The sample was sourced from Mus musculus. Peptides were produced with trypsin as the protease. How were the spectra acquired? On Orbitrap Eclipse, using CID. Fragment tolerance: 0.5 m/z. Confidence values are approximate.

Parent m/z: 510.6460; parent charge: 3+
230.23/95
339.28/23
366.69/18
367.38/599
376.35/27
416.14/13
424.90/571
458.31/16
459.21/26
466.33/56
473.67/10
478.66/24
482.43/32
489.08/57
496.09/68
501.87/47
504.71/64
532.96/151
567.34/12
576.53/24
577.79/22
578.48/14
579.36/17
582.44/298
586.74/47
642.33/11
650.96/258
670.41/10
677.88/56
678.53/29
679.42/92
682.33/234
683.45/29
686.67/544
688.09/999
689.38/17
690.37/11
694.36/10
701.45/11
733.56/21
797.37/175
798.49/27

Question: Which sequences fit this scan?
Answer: (tmt)-HVTDDK(tmt)K(tmt) - 99%

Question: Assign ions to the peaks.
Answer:
- y1, 376.35
- y2, 733.56
- y3++, 424.90
- y4++, 482.43
- y5++, 532.96
- y6++, 582.44
- b2, 466.33
- b4, 682.33
- b5, 797.37
- b6++, 577.79
- a1, 339.28
- b1 or y2++, 367.38
- b4 isotope, 683.45
- b5 isotope, 798.49

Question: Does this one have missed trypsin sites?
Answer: The chain stayed uncut after K6, which makes 1.